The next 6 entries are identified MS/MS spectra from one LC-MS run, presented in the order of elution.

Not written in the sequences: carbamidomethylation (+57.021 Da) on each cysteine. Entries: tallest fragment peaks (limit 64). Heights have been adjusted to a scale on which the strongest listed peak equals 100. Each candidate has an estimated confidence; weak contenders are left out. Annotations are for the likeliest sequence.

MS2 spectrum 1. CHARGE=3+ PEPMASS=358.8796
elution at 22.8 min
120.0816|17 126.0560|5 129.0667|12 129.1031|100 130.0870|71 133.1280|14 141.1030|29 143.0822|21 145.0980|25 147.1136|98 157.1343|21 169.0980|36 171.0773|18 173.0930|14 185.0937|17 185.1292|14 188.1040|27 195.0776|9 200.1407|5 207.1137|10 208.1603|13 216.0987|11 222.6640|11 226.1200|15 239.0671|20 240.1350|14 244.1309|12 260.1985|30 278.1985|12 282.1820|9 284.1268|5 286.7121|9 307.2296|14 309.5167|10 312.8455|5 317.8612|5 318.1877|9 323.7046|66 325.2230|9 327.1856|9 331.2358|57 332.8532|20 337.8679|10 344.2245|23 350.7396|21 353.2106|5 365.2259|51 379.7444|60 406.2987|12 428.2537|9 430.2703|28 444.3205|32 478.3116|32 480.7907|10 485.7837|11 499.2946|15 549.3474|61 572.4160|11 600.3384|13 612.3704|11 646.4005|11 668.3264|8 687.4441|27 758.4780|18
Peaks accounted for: 129.1031 (y1-18) | 130.0870 (y1-17) | 147.1136 (y1) | 188.1040 (a2) | 216.0987 (b2) | 222.6640 (y4^2+) | 260.1985 (y2) | 278.1985 (y5-17^2+) | 286.7121 (y5^2+) | 331.2358 (y3) | 344.2245 (y6^2+) | 379.7444 (y7^2+) | 428.2537 (internal-ADKL) | 430.2703 (y8^2+) | 444.3205 (y4) | 480.7907 (y9^2+) | 572.4160 (y5) | 687.4441 (y6) | 758.4780 (y7)
Peptide call: NTTADKLAIK
Confidence in the match: almost certain
Precursor error: +8.3 ppm

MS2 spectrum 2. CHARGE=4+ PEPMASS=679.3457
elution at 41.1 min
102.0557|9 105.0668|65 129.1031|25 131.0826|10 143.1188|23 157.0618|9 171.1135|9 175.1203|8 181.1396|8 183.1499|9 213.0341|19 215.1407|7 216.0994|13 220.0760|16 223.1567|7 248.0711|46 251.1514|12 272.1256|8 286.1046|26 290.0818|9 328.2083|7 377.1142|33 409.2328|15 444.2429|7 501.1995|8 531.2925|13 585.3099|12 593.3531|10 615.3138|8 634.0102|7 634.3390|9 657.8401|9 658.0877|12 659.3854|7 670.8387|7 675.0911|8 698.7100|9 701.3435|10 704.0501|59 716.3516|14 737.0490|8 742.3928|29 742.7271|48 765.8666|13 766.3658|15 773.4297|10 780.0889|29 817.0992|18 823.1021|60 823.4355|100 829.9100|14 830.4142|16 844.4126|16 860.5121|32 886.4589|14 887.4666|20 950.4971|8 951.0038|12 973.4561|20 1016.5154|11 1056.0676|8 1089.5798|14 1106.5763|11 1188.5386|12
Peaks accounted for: 102.0557 (imm E) | 175.1203 (y1) | 220.0760 (a2) | 248.0711 (b2) | 377.1142 (b3) | 444.2429 (y7^2+) | 531.2925 (y4) | 615.3138 (y10^2+) | 634.0102 (y16^3+) | 634.3390 (y16^3+ M+1) | 659.3854 (y5) | 675.0911 (p-17^4+) | 701.3435 (y12^2+) | 704.0501 (y18^3+) | 742.3928 (y19^3+) | 742.7271 (y19^3+ M+1) | 765.8666 (y13^2+) | 766.3658 (y13^2+ M+1) | 773.4297 (y6) | 780.0889 (y20^3+) | 823.1021 (y21^3+) | 823.4355 (y21^3+ M+1) | 829.9100 (y14^2+) | 830.4142 (y14^2+ M+1) | 886.4589 (y15^2+) | 887.4666 (y7) | 950.4971 (y16^2+) | 951.0038 (y16^2+ M+1) | 1016.5154 (y8)
Peptide call: SCEIDPIKLKEGDNVENNKENLR
Confidence in the match: almost certain
Precursor error: +7.2 ppm

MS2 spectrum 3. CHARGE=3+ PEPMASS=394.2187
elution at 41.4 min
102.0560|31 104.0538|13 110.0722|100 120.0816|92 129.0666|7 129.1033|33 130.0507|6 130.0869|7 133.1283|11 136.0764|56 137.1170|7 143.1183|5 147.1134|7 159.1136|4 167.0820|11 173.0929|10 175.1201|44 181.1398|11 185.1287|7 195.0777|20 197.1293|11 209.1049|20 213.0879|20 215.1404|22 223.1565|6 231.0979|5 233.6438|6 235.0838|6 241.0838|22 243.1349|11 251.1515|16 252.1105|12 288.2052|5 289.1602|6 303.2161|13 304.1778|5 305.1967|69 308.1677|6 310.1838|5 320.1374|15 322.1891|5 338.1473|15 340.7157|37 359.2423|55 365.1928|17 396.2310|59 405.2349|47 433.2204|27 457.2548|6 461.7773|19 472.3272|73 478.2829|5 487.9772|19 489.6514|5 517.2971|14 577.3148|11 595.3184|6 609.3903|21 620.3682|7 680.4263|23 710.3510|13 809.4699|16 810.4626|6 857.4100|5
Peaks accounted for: 102.0560 (a1) | 110.0722 (imm H) | 175.1201 (y1) | 185.1287 (internal-IA) | 209.1049 (internal-AH) | 215.1404 (internal-EI-28) | 223.1565 (internal-HI-28) | 231.0979 (a2) | 241.0838 (b2-18) | 243.1349 (internal-EI) | 251.1515 (internal-HI) | 288.2052 (y2) | 305.1967 (y5^2+) | 320.1374 (internal-EAH-18) | 322.1891 (internal-AHI) | 338.1473 (internal-EAH) | 340.7157 (y6^2+) | 359.2423 (y3) | 396.2310 (y7-18^2+) | 405.2349 (y7^2+) | 461.7773 (y8^2+) | 472.3272 (y4) | 517.2971 (y9-18^2+) | 609.3903 (y5) | 680.4263 (y6) | 809.4699 (y7)
Peptide call: EEIEAHIALR
Confidence in the match: almost certain
Precursor error: +8.0 ppm

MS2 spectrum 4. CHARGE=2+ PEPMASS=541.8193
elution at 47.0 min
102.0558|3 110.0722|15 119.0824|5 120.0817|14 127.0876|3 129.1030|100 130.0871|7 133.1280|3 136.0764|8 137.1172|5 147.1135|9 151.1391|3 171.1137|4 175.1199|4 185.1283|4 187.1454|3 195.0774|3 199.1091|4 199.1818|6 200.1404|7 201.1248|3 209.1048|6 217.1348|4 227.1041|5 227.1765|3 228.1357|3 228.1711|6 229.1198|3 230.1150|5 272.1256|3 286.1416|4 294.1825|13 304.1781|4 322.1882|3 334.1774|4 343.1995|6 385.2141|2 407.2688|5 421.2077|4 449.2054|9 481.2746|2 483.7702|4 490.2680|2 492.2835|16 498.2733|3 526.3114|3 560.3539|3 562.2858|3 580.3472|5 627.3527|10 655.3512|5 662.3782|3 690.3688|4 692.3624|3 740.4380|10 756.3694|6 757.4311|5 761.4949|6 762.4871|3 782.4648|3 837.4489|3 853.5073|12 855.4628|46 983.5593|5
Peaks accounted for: 120.0817 (imm F) | 129.1030 (y1-18) | 130.0871 (y1-17) | 136.0764 (imm Y) | 147.1135 (y1) | 228.1711 (b2) | 286.1416 (internal-DIG) | 294.1825 (y2) | 334.1774 (internal-IGY) | 343.1995 (b3) | 407.2688 (y3) | 449.2054 (internal-DIGY) | 483.7702 (y8-17^2+) | 492.2835 (y8^2+) | 627.3527 (y5) | 740.4380 (y6) | 837.4489 (y7-18) | 855.4628 (y7) | 983.5593 (y8)
Peptide call: VKDIGYIFK
Confidence in the match: almost certain
Precursor error: +6.3 ppm

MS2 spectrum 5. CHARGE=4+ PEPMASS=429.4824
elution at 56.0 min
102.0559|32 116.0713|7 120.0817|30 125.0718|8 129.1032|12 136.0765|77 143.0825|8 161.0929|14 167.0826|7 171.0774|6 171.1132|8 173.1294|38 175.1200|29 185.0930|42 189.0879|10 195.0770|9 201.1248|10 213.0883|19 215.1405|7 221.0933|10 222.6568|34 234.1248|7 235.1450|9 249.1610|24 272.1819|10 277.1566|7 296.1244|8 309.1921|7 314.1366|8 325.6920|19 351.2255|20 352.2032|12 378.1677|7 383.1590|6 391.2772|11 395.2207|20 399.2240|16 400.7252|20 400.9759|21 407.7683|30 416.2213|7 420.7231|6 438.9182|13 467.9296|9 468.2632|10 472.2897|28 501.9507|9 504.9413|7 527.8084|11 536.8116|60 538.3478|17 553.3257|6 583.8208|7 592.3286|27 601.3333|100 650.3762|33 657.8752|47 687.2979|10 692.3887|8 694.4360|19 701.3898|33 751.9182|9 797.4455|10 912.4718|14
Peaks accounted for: 102.0559 (imm E) | 161.0929 (internal-TS-28) | 171.0774 (internal-TS-18) | 173.1294 (internal-SL-28) | 175.1200 (y1) | 185.0930 (a2) | 189.0879 (internal-TS) | 195.0770 (b2-18) | 201.1248 (internal-SL) | 213.0883 (b2) | 222.6568 (y3^2+) | 272.1819 (y6^3+) | 296.1244 (b3-18) | 314.1366 (b3) | 351.2255 (y5^2+) | 383.1590 (b4-18) | 399.2240 (internal-PTSL) | 400.7252 (y13^4+) | 400.9759 (y13^4+ M+1) | 407.7683 (y6^2+) | 438.9182 (y10^3+) | 467.9296 (y11^3+) | 468.2632 (y11^3+ M+1) | 472.2897 (y7^2+) | 527.8084 (y8-18^2+) | 536.8116 (y8^2+) | 592.3286 (y9-18^2+) | 601.3333 (y9^2+) | 657.8752 (y10^2+) | 692.3887 (y11-18^2+) | 701.3898 (y11^2+) | 751.9182 (y12^2+)
Peptide call: DPTSLEEEIKEIRR
Confidence in the match: almost certain
Precursor error: +6.3 ppm

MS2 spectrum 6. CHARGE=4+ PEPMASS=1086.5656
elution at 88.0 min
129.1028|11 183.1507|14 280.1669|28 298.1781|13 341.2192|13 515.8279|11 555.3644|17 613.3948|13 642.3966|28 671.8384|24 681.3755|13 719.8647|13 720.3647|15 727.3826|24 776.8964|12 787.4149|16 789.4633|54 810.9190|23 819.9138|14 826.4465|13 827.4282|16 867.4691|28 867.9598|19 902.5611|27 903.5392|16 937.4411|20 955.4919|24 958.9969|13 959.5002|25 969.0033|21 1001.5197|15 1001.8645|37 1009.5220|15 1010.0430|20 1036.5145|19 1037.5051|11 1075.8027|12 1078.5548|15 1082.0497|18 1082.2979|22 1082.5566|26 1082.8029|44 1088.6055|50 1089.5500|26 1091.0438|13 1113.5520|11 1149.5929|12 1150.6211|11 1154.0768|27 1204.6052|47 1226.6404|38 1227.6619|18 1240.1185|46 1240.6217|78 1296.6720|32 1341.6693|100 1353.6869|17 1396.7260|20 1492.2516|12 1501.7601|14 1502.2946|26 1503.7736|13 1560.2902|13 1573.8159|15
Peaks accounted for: 280.1669 (internal-PLS-18) | 298.1781 (internal-PLS) | 515.8279 (y9^2+) | 555.3644 (y5) | 642.3966 (y6) | 681.3755 (y12^2+) | 719.8647 (b13^2+) | 720.3647 (b13^2+ M+1) | 727.3826 (b6) | 787.4149 (y14^2+) | 789.4633 (y7) | 810.9190 (b15-18^2+) | 819.9138 (b15^2+) | 826.4465 (b7) | 867.4691 (b16-18^2+) | 867.9598 (b16-17^2+) | 902.5611 (y8) | 955.4919 (b8) | 958.9969 (y18^2+) | 959.5002 (b18-18^2+) | 1001.5197 (y28^3+) | 1009.5220 (y19^2+) | 1010.0430 (b19-18^2+) | 1082.0497 (p-18^4+) | 1082.2979 (p-17^4+) | 1082.5566 (p-17^4+ M+1) | 1082.8029 (p-17^4+ M+2) | 1089.5500 (y20^2+) | 1113.5520 (b10) | 1154.0768 (y21^2+) | 1204.6052 (y22^2+) | 1226.6404 (b11) | 1240.1185 (y23^2+) | 1240.6217 (y23^2+ M+1) | 1296.6720 (y24^2+) | 1341.6693 (b12) | 1396.7260 (y26^2+) | 1501.7601 (y28^2+) | 1573.8159 (y14)
Peptide call: VVQREDVETGLDPLSLLATECTGGKTPDSEDKLFSPVIAR
Confidence in the match: almost certain
Precursor error: +7.6 ppm

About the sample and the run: Biological source: Homo sapiens. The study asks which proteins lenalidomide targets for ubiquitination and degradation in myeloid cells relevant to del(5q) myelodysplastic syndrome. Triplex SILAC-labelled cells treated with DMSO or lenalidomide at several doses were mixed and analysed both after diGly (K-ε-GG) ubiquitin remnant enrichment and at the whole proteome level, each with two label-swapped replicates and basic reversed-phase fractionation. enzyme=trypsin. Fragmentation: HCD.